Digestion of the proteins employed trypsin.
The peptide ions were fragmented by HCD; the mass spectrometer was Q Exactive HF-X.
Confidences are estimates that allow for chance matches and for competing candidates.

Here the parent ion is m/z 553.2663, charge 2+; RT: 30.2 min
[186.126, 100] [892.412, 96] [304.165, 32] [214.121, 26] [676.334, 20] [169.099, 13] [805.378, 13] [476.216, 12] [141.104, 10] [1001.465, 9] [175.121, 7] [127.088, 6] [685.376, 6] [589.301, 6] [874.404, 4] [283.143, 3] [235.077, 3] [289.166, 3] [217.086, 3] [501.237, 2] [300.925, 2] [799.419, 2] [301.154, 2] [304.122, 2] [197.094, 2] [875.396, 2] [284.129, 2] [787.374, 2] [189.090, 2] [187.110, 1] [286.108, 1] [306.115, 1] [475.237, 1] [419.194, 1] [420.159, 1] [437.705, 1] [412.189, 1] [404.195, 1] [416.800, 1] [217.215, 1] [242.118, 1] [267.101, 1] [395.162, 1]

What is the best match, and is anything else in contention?
NVSESLGDER
P(correct): 99%

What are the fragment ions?
169.099 → internal VS-H2O
175.121 → y1+
186.126 → a2+
187.110 → internal VS
189.090 → internal SE-CO
197.094 → b2-NH3+
214.121 → b2+
217.086 → internal SE
283.143 → b3-H2O+
284.129 → b3-NH3+
301.154 → b3+
304.165 → y2+
412.189 → b4-H2O+
419.194 → y3+
437.705 → y8-H2O++
476.216 → y4+
589.301 → y5+
676.334 → y6+
787.374 → y7-H2O+
805.378 → y7+
874.404 → y8-H2O+
892.412 → y8+

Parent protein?
Adenylosuccinate lyase (purB, A0AB35FYQ4, Leuconostoc gelidum), residues 76 to 85 (not unique: other genes encoding it, 1).